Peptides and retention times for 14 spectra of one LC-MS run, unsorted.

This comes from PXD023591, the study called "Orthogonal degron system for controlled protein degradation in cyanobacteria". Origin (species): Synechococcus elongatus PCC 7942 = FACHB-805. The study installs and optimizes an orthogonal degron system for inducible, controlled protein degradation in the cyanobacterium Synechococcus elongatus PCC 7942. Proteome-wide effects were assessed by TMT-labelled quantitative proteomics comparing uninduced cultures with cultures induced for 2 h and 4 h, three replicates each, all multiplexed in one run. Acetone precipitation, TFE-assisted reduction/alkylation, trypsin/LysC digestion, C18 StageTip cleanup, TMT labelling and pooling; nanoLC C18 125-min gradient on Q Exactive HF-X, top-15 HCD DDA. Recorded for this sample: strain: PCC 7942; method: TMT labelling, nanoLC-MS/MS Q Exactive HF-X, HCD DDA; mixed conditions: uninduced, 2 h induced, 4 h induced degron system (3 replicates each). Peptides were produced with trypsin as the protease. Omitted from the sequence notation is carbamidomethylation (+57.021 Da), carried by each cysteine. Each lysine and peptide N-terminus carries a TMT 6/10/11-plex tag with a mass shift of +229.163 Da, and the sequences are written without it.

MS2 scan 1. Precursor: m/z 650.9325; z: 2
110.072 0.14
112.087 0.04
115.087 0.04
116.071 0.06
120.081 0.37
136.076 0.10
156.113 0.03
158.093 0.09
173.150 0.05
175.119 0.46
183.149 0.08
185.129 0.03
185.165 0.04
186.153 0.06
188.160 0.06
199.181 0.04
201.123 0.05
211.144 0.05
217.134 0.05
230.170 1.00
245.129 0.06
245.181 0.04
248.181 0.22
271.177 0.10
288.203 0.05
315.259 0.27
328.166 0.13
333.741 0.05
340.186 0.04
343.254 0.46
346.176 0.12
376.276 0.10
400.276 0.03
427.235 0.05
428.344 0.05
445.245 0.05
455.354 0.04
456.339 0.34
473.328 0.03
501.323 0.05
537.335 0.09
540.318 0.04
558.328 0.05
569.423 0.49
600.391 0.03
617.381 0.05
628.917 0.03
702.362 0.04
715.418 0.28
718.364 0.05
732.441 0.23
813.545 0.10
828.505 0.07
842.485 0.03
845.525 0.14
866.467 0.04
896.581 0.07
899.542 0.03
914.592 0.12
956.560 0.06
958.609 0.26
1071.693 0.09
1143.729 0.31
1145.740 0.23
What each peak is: {"175.12": "y1 +R", "288.20": "y2 +L", "732.44": "y6", "845.53": "y7 +L", "958.61": "y8 +I", "343.25": "b1 +I", "456.34": "b2 +I", "569.42": "b3 +L", "813.55": "b5 +PF", "914.59": "b6 +T", "158.09": "y1-17", "271.18": "y2-17", "617.38": "y5-18", "715.42": "y6-17", "828.51": "y7-17", "896.58": "b6-18", "315.26": "a1", "428.34": "a2", "183.15": "internal-LP-28", "201.12": "internal-TV", "211.14": "internal-LP", "217.13": "internal-PF-28", "245.13": "internal-PF", "328.17": "internal-PFT-18", "346.18": "internal-PFT", "445.25": "internal-PFTV", "558.33": "internal-PFTVL", "112.09": "immonium R-17", "120.08": "immonium F", "230.17": "intact tag"}
Peptide call: IILPFTVLR (99%)
Looks chimeric with: GLTVDLAGFEAAMAAQR, 3+, precursor 650.68. Ions: b2 400.28, b3 501.32, b4 600.39, y7 718.36, b7 899.54, b8 956.56
Eluted at 89.2 min

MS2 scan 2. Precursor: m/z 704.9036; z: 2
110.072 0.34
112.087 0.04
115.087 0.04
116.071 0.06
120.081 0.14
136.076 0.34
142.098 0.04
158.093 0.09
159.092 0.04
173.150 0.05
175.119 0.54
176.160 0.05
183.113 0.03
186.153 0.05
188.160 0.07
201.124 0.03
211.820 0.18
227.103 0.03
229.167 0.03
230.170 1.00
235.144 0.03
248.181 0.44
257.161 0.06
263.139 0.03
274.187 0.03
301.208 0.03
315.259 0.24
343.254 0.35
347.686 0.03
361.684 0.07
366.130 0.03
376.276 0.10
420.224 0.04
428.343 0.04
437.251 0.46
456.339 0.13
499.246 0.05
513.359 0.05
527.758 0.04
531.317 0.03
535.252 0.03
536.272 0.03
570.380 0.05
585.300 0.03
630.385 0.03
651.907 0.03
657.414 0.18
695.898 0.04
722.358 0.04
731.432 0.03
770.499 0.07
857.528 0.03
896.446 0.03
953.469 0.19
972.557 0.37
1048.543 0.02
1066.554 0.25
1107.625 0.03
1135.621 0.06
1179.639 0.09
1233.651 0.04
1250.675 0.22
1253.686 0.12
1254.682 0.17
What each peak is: {"175.12": "y1 +R", "274.19": "y2 +V", "437.25": "y3 +Y", "896.45": "y8", "953.47": "y9 +G", "1066.55": "y10 +L", "343.25": "b1 +L", "456.34": "b2 +L", "513.36": "b3 +G", "570.38": "b4 +G", "657.41": "b5 +S", "770.50": "b6 +I", "857.53": "b7 +S", "972.56": "b8 +D", "1135.62": "b9 +Y", "158.09": "y1-17", "257.16": "y2-17", "535.25": "y4-17", "1048.54": "y10-18", "315.26": "a1", "428.34": "a2", "1107.63": "a9", "695.90": "precursor-18(2+)", "183.11": "internal-SI-18", "201.12": "internal-SI", "235.14": "internal-YV-28", "263.14": "internal-YV", "366.13": "internal-SDY", "112.09": "immonium R-17", "136.08": "immonium Y", "230.17": "intact tag"}
Peptide call: LLGGSISDYVR (99%)
Eluted at 67.8 min

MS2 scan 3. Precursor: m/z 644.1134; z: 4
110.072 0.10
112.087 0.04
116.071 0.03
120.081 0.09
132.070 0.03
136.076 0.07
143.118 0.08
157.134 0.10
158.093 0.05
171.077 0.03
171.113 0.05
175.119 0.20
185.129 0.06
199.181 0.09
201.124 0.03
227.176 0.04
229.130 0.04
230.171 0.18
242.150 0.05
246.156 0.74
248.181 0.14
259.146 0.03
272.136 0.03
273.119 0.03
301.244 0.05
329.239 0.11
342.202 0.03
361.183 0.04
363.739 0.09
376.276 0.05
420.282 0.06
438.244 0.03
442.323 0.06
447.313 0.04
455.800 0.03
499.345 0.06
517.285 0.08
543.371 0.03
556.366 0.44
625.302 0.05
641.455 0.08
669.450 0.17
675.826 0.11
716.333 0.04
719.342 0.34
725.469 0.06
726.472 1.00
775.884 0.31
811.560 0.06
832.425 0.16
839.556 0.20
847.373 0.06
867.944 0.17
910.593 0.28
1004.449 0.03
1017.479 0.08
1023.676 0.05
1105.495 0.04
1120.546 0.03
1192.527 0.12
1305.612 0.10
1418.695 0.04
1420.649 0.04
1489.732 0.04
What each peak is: {"175.12": "y1 +R", "246.16": "y2 +A", "361.18": "y3 +D", "517.29": "y4 +R", "259.15": "y4(2+)", "625.30": "y11(2+)", "675.83": "y12(2+) +T", "719.34": "y13(2+) +S", "775.88": "y14(2+) +I", "832.43": "y15(2+) +I", "867.94": "y16(2+) +A", "329.24": "b1 +V", "442.32": "b2 +L", "499.35": "b3 +G", "556.37": "b4 +G", "669.45": "b5 +I", "726.47": "b6 +G", "839.56": "b7 +I", "910.59": "b8 +A", "1023.68": "b9 +I", "158.09": "y1-17", "229.13": "y2-17", "716.33": "y6-17", "847.37": "y7-17", "1017.48": "y9-17", "1420.65": "y13-17", "301.24": "a1", "641.46": "a5", "811.56": "a7", "143.12": "internal-LG-28", "157.13": "internal-IA-28", "171.11": "internal-LG", "185.13": "internal-IA", "199.18": "internal-II-28", "201.12": "internal-IS", "227.18": "internal-II", "242.15": "internal-GIA", "272.14": "internal-DR", "273.12": "internal-SQG", "112.09": "immonium R-17", "230.17": "intact tag"}
Peptide call: VLGGIGIAIISTSQGIMTDRDAR (99%)
Eluted at 87.3 min

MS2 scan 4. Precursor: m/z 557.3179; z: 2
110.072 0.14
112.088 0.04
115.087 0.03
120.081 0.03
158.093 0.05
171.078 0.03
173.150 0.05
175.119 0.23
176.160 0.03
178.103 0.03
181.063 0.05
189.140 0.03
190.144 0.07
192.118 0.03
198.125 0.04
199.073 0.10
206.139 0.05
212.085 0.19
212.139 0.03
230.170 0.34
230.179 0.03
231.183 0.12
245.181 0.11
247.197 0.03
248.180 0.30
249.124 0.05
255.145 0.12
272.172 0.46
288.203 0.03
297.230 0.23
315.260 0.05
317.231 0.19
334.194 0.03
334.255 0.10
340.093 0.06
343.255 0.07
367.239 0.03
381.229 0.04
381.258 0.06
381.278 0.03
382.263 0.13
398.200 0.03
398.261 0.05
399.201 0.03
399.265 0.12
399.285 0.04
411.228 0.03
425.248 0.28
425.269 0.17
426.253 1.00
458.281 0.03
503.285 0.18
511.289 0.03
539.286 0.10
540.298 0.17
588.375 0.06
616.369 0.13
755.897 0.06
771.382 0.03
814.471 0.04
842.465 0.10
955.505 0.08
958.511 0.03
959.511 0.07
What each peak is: {"175.12": "y1 +R", "272.17": "y2 +P", "771.38": "y6", "343.26": "b1 +L", "503.29": "b2 +C", "616.37": "b3 +I", "842.47": "b5 +PE", "158.09": "y1-17", "255.15": "y2-17", "315.26": "a1", "588.38": "a3", "814.47": "a5", "112.09": "immonium R-17", "230.17": "intact tag"}
Peptide call: LCIPEPR (99%)
Eluted at 46.9 min

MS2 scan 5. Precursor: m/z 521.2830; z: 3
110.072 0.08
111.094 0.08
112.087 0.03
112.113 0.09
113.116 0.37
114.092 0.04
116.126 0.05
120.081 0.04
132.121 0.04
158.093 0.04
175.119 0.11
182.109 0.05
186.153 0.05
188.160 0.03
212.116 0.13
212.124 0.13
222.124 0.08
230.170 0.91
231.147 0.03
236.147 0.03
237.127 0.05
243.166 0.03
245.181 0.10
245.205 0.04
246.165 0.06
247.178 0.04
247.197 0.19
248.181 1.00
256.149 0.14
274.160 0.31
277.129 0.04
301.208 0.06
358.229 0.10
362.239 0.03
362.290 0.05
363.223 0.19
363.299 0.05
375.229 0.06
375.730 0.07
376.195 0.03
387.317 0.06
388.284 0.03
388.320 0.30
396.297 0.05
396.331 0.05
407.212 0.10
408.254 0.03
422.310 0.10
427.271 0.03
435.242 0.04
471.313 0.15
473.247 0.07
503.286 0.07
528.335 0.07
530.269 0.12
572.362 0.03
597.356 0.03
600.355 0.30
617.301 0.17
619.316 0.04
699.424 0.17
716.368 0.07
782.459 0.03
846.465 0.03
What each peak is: {"175.12": "y1 +R", "376.20": "y4 +GSG", "473.25": "y5 +P", "237.13": "y5(2+)", "530.27": "y6 +G", "617.30": "y7 +S", "716.37": "y8 +V", "358.23": "b1 +Q", "471.31": "b2 +L", "600.36": "b3 +E", "699.42": "b4 +V", "846.47": "b5 +M[+15.9949]", "158.09": "y1-17", "782.46": "b5-64", "572.36": "a3", "112.09": "immonium R-17", "230.17": "intact tag"}
Peptide call: QLEVM[+15.9949]VSGPGSGR (90%)
Eluted at 42.7 min

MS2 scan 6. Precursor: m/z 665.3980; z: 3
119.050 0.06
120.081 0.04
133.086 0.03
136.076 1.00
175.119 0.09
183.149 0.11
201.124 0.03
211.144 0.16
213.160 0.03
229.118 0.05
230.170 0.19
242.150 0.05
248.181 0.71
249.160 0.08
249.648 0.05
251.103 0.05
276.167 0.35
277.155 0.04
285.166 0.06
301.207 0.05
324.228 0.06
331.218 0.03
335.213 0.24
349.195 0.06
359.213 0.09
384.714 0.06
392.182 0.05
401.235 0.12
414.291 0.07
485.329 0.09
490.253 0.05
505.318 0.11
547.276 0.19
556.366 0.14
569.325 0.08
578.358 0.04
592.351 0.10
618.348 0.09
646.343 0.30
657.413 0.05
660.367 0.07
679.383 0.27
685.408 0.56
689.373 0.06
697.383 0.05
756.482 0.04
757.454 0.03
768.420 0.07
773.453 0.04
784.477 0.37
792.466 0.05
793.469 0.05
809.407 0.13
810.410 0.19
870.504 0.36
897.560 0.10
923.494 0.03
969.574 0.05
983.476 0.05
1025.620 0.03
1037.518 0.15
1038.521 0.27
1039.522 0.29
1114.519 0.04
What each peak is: {"175.12": "y1 +R", "276.17": "y2 +T", "660.37": "y6", "773.45": "y7 +L", "870.50": "y8 +P", "969.57": "y9 +V", "301.21": "b1 +A", "414.29": "b2 +I", "485.33": "b3 +A", "556.37": "b4 +A", "685.41": "b5 +E", "784.48": "b6 +V", "897.56": "b7 +L", "1025.62": "b8 +Q", "657.41": "a5", "756.48": "a6", "324.23": "internal-PLI", "230.17": "intact tag"}
Peptide call: AIAAEVLQVPLIVGDTR (99%)
Eluted at 92.3 min

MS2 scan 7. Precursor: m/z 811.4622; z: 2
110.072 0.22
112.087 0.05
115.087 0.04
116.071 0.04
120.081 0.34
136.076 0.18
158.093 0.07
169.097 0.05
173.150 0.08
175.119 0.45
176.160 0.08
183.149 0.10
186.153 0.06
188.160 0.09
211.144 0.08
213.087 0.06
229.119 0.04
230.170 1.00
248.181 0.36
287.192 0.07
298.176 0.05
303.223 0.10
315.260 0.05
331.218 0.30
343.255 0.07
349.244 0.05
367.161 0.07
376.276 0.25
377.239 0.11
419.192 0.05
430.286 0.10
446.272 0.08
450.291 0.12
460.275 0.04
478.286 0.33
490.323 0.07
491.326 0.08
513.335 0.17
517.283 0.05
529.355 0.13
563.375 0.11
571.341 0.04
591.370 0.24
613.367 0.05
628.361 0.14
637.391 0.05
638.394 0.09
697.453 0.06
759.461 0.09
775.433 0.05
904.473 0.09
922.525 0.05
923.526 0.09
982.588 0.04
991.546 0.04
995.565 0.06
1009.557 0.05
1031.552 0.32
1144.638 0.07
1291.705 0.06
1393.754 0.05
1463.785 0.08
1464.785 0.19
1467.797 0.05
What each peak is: {"175.12": "y1 +R", "613.37": "y5", "1031.55": "y9", "1144.64": "y10 +L", "1291.71": "y11 +F", "331.22": "b1 +T", "478.29": "b2 +F", "591.37": "b3 +L", "759.46": "b5 +PA", "922.53": "b6 +Y", "1009.56": "b7 +S", "158.09": "y1-17", "460.28": "b2-18", "991.55": "b7-18", "303.22": "a1", "450.29": "a2", "563.38": "a3", "298.18": "internal-SPI", "419.19": "internal-PAYS", "112.09": "immonium R-17", "120.08": "immonium F", "136.08": "immonium Y", "230.17": "intact tag"}
Peptide call: TFLPAYSPIVER (99%)
Eluted at 70.5 min

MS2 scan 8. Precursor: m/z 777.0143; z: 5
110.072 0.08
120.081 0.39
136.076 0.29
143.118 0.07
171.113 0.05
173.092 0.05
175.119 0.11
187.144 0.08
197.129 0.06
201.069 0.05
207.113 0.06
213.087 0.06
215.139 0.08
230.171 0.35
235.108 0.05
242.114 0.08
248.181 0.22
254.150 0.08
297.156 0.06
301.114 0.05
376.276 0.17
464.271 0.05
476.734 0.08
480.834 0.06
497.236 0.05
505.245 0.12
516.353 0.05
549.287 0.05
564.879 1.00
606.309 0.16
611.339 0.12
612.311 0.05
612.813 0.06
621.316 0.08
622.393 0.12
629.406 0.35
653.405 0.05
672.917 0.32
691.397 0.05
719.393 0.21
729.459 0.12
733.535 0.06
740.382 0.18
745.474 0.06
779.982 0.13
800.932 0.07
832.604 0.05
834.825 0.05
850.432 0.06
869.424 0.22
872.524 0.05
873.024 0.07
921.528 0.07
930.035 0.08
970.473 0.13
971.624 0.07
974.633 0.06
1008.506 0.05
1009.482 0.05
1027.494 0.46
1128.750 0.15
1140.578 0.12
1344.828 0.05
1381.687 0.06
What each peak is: {"376.28": "y1 +K", "733.54": "y2 +K", "832.60": "y3 +V", "480.83": "y4(2+) +Q", "516.35": "y5(2+) +A", "1128.75": "y6 +P", "564.88": "y6(2+)", "622.39": "y7(2+) +D", "1344.83": "y8 +T", "672.92": "y8(2+)", "729.46": "y9(2+) +I", "779.98": "y10(2+) +T", "872.52": "y12(2+) +GQ", "464.27": "b2 +FS", "611.34": "b3 +F", "740.38": "b4 +E", "869.42": "b5 +E", "970.47": "b6 +T", "1027.49": "b7 +G", "1140.58": "b8 +I", "1009.48": "b7-18", "1381.69": "b11-18", "143.12": "internal-GI-28", "171.11": "internal-GI", "173.09": "internal-TA", "187.14": "internal-IT-28", "197.13": "internal-IT-18", "207.11": "internal-SF-28", "213.09": "internal-DP", "215.14": "internal-IT", "235.11": "internal-SF", "297.16": "internal-PAQ", "120.08": "immonium F", "136.08": "immonium Y", "230.17": "intact tag", "873.02": "y12(2+)+i"}
Peptide call: FSFEETGITASFYGGSLNGQTITDPAQVKK (99%)
Eluted at 85.9 min

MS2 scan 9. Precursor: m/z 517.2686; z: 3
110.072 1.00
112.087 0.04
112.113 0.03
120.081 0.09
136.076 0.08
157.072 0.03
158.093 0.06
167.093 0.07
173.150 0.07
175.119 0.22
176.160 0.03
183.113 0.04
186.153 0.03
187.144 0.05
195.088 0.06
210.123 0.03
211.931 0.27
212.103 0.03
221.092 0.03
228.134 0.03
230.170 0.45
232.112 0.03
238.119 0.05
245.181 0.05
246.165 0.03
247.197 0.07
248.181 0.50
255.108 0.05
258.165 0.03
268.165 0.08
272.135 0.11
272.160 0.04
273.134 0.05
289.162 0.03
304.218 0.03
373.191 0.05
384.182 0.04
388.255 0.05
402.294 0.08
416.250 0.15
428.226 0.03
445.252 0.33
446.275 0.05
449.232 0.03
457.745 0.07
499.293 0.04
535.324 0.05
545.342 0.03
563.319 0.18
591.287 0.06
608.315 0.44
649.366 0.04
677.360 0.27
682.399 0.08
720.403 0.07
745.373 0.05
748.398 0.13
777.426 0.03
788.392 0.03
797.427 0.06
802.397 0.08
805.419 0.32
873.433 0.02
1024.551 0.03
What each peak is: {"175.12": "y1 +R", "289.16": "y2 +N", "445.25": "y4 +GV", "608.32": "y5 +Y", "745.37": "y6 +H", "373.19": "y6(2+)", "802.40": "y7 +G", "873.43": "y8 +A", "416.25": "b1 +W", "563.32": "b2 +F", "677.36": "b3 +N", "748.40": "b4 +A", "805.42": "b5 +G", "158.09": "y1-17", "272.14": "y2-17", "428.23": "y4-17", "591.29": "y5-17", "788.39": "b5-17", "388.26": "a1", "535.32": "a2", "649.37": "a3", "720.40": "a4", "777.43": "a5", "167.09": "internal-GH-28", "195.09": "internal-GH", "221.09": "internal-YG", "110.07": "immonium H", "112.09": "immonium R-17", "120.08": "immonium F", "136.08": "immonium Y", "230.17": "intact tag"}
Peptide call: WFNAGHYGVNR (99%)
Eluted at 41.2 min

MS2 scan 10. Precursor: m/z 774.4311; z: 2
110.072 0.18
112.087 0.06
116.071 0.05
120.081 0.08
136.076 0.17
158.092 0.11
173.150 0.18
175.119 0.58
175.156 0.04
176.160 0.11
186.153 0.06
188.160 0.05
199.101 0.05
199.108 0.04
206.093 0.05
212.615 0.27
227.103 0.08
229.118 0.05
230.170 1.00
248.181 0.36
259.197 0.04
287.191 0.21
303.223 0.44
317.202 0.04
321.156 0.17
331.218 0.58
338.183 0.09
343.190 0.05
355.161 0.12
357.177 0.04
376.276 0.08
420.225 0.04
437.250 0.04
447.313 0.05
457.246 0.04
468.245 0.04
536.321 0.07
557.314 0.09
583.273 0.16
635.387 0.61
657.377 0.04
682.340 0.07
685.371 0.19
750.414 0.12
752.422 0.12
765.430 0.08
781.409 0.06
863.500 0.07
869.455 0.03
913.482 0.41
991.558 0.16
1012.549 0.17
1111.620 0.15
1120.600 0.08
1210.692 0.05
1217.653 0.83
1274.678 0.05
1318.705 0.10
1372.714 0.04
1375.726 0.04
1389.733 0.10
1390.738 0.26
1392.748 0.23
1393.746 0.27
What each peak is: {"175.12": "y1 +R", "338.18": "y2 +Y", "437.25": "y3 +V", "536.32": "y4 +V", "635.39": "y5 +V", "750.41": "y6 +D", "863.50": "y7 +L", "991.56": "y8 +Q", "1120.60": "y9 +E", "1217.65": "y10 +P", "331.22": "b1 +T", "557.31": "b3 +PE", "685.37": "b4 +Q", "913.48": "b6 +LD", "1012.55": "b7 +V", "1111.62": "b8 +V", "1210.69": "b9 +V", "158.09": "y1-17", "321.16": "y2-17", "420.23": "y3-17", "303.22": "a1", "657.38": "a4", "765.43": "precursor-18(2+)", "199.11": "internal-PE-28", "227.10": "internal-PE", "229.12": "internal-LD", "355.16": "internal-PEQ", "357.18": "internal-QLD", "468.25": "internal-PEQL", "583.27": "internal-PEQLD", "682.34": "internal-PEQLDV", "112.09": "immonium R-17", "136.08": "immonium Y", "230.17": "intact tag"}
Peptide call: TPEQLDVVVYR (99%)
Eluted at 56.9 min

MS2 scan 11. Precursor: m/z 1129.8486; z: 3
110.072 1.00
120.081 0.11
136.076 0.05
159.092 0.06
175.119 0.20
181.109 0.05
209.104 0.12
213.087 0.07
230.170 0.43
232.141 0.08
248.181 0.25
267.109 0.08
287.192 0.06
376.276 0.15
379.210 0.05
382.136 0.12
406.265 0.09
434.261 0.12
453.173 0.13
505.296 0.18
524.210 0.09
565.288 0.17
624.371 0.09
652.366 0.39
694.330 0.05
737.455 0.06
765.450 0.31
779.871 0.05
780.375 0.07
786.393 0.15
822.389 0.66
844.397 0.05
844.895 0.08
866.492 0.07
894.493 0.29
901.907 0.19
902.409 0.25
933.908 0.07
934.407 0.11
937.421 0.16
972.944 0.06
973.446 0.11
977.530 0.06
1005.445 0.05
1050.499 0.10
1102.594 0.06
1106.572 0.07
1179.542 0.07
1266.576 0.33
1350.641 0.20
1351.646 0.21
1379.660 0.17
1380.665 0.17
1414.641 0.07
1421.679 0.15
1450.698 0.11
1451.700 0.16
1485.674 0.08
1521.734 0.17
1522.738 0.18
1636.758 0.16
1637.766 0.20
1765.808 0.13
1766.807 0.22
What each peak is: {"175.12": "y1 +R", "232.14": "y2 +G", "379.21": "y3 +F", "565.29": "y4 +W", "694.33": "y5 +E", "822.39": "y7 +GA", "937.42": "y8 +D", "1050.50": "y9 +L", "1179.54": "y10 +E", "1266.58": "y11 +S", "1379.66": "y12 +I", "1450.70": "y13 +A", "1521.73": "y14 +A", "1636.76": "y15 +D", "1765.81": "y16 +E", "287.19": "b1 +G", "434.26": "b2 +F", "505.30": "b3 +A", "652.37": "b4 +F", "765.45": "b5 +I", "894.49": "b6 +E", "1414.64": "b10", "1485.67": "b11 +A", "933.91": "b14(2+) +HED", "977.53": "b7-64", "1106.57": "b8-64", "1350.64": "b10-64", "1421.68": "b11-64", "406.27": "a2", "624.37": "a4", "737.46": "a5", "866.49": "a6", "181.11": "internal-AH-28", "209.10": "internal-AH", "267.11": "internal-HE", "382.14": "internal-HED", "453.17": "internal-EDAH", "110.07": "immonium H", "120.08": "immonium F", "159.09": "immonium W", "230.17": "intact tag", "934.41": "b14(2+)+i", "1351.65": "b10-64+i", "1380.67": "y12+i", "1451.70": "y13+i", "1522.74": "y14+i", "1637.77": "y15+i", "1766.81": "y16+i"}
Peptide call: GFAFIEM[+15.9949]EEDAHEDAAISELDGAEWFGR (99%)
Eluted at 93.3 min

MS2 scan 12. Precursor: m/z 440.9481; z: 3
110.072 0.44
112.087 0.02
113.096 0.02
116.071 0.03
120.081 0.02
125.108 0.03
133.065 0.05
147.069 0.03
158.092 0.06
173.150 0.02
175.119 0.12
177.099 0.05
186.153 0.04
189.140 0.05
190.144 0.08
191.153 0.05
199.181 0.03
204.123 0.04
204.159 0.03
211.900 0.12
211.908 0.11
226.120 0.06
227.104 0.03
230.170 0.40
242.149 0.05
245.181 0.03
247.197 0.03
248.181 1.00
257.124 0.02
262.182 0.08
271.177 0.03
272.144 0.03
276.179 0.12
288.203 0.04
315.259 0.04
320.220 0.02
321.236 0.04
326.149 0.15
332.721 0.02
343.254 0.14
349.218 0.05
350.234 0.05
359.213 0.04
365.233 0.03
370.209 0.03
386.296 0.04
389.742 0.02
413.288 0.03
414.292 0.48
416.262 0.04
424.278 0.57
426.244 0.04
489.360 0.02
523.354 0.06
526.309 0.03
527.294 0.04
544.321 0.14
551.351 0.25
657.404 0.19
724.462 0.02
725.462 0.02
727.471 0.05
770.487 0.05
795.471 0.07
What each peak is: {"175.12": "y1 +R", "288.20": "y2 +L", "416.26": "y3 +Q", "544.32": "y4 +Q", "657.40": "y5 +L", "770.49": "y6 +L", "343.25": "b1 +L", "414.29": "b2 +A", "551.35": "b3 +H", "276.18": "b3(2+)", "332.72": "b4(2+) +L", "158.09": "y1-17", "271.18": "y2-17", "526.31": "y4-18", "527.29": "y4-17", "315.26": "a1", "386.30": "a2", "523.35": "a3", "370.21": "internal-LQQ", "110.07": "immonium H", "112.09": "immonium R-17", "230.17": "intact tag"}
Peptide call: LAHLLQQLR (99%)
Eluted at 55.6 min

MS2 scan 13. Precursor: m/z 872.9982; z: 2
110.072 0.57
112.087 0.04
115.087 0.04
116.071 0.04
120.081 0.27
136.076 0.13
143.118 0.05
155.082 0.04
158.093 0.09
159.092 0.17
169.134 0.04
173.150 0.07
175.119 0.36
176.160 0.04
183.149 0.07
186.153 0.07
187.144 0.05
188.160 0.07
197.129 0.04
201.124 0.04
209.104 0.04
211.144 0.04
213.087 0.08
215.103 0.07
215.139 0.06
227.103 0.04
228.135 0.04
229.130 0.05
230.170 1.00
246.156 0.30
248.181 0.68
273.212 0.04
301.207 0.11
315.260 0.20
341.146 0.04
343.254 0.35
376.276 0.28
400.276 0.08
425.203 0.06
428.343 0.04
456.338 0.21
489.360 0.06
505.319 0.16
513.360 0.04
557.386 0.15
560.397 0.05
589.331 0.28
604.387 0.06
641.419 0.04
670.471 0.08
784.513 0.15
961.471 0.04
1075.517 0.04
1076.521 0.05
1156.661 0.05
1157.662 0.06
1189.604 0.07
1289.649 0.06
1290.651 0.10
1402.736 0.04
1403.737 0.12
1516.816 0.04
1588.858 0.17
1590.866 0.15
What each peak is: {"175.12": "y1 +R", "246.16": "y2 +A", "589.33": "y5 +TLE", "961.47": "y8 +WAD", "1075.52": "y9 +N", "1289.65": "y11 +TL", "1402.74": "y12 +L", "343.25": "b1 +L", "456.34": "b2 +L", "557.39": "b3 +T", "670.47": "b4 +L", "784.51": "b5 +N", "1156.66": "b8 +WAD", "158.09": "y1-17", "229.13": "y2-17", "315.26": "a1", "428.34": "a2", "112.09": "immonium R-17", "159.09": "immonium W", "230.17": "intact tag", "1076.52": "y9+i", "1157.66": "b8+i"}
Peptide call: LLTLNWADTLEAR (99%)
Eluted at 89.9 min

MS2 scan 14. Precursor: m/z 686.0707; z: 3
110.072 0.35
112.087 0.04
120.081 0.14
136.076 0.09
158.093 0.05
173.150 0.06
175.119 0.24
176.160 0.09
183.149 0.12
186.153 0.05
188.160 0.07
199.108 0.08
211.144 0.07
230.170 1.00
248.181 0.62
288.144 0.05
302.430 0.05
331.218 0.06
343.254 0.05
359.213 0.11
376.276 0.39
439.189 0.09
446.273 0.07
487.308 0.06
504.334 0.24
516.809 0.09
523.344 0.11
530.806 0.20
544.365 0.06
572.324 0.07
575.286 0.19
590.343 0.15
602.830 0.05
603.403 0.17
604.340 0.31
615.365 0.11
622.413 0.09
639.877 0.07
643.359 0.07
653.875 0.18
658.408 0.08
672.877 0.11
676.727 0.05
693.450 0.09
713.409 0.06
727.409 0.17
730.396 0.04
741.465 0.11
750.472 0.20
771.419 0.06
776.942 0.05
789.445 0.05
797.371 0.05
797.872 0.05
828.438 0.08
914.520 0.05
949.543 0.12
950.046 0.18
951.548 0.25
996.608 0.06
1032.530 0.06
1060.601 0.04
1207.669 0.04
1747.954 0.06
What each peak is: {"376.28": "y1 +K", "504.33": "y2 +Q", "603.40": "y3 +V", "750.47": "y4 +F", "996.61": "y6 +FV", "741.47": "y9(2+) +KGA", "359.21": "b1 +E", "575.29": "b3 +TD", "1060.60": "b6 +KGA", "530.81": "b6(2+)", "1207.67": "b7 +F", "604.34": "b7(2+)", "653.88": "b8(2+) +V", "727.41": "b9(2+) +F", "776.94": "b10(2+) +V", "487.31": "y2-17", "331.22": "a1", "120.08": "immonium F", "230.17": "intact tag"}
Peptide call: ETDKGAFVFVQK (99%)
Eluted at 55.7 min